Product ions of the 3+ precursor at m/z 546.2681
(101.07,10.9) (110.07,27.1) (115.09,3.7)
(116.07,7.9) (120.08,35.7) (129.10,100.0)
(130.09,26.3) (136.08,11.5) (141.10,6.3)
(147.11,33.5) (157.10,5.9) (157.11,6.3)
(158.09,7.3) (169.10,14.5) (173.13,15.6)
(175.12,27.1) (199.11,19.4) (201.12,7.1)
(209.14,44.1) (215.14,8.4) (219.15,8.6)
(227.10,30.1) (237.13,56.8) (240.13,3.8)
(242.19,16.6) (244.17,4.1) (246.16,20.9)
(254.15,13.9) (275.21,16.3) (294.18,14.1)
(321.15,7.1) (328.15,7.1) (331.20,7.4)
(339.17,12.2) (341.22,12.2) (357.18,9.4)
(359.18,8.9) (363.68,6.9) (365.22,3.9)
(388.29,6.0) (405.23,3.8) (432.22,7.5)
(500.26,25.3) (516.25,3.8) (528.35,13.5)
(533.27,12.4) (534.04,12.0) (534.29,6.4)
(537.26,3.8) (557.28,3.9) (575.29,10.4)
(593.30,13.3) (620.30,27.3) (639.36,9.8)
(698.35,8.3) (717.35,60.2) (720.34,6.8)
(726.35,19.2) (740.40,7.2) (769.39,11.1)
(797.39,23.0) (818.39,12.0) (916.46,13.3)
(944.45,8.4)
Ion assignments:
m/z 175.12: y1
m/z 246.16: y2
m/z 432.22: y4
m/z 533.27: y5
m/z 620.30: y6
m/z 717.35: y7
m/z 359.18: y7²⁺
m/z 818.39: y8
m/z 237.13: b2
m/z 405.23: b4
m/z 593.30: b6
m/z 157.11: y1-H2O
m/z 158.09: y1-NH3
m/z 516.25: y5-NH3
m/z 575.29: b6-H2O
m/z 209.14: a2
m/z 328.15: internal-TPE
m/z 357.18: internal-PAST
m/z 110.07: Imm-H
Interpretation: HVPASTPETPSTGEAR (confident, 99%)
Modifications: none
Chemical formula: C68H109N21O26
Calculated monoisotopic mass: 1635.7853 Da
Explained intensity: 36%
Bonds covered: 10 of 15
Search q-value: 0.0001
Protein: Large ribosomal subunit protein bL9m (mrpl50, Q7S054)
Organism: Neurospora crassa
Order not shown by the fragments: H1-V2, P3-A4, S5-T6, P7-E8, G13-E14

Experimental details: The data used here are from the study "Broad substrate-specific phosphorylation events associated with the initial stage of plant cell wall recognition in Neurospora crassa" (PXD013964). Taxon: Neurospora crassa. The proteins underwent trypsin digestion. Tandem mass spectra were obtained on Q Exactive.